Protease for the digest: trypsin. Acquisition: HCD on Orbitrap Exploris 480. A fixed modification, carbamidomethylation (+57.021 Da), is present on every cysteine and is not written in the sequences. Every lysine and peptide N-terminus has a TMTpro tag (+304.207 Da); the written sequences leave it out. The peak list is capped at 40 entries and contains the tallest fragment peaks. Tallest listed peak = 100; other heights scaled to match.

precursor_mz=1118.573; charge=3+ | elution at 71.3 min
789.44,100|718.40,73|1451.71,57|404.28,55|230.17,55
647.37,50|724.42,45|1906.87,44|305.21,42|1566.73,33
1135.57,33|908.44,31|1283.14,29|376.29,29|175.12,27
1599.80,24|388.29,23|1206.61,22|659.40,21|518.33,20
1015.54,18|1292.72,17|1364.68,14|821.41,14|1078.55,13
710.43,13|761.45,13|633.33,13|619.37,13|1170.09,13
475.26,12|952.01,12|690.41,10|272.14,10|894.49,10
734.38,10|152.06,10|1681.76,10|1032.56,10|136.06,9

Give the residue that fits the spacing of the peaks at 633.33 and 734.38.
A gap of 101.05 fits threonine (T), residue mass 101.05.

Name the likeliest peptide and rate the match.
VNEAAPEKPQDDSGTAGGISSTSASVNR [99%]

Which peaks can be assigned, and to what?
175.12 is y(1) | 475.26 is y(4) | 633.33 is y(6) | 734.38 is y(7) | 821.41 is y(8) | 908.44 is y(9) | 1078.55 is y(11) | 1135.57 is y(12) | 1206.61 is y(13) | 1364.68 is y(15) | 1451.71 is y(16) | 1566.73 is y(17) | 1681.76 is y(18) | 1906.87 is y(20) | 1170.09 is y(21)^2 | 1283.14 is y(23)^2 | 404.28 is b(1) | 518.33 is b(2) | 647.37 is b(3) | 718.40 is b(4) | 789.44 is b(5) | 1015.54 is b(7) | 724.42 is b(8)^2 | 894.49 is b(11)^2 | 952.01 is b(12)^2 | 272.14 is y(2)-17 | 376.29 is a(1) | 619.37 is a(3) | 690.41 is a(4) | 761.45 is a(5) | 659.40 is int PEK | 305.21 is intact tag

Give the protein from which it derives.
E3 ubiquitin-protein ligase UBR4 (UBR4, Q5T4S7), residues 3767 to 3794.

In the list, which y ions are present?
y1, y4, y6, y7, y8, y9, y11, y12, y13, y15, y16, y17, y18, y20, y21 and y23.

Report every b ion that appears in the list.
b1, b2, b3, b4, b5, b7, b8, b11 and b12.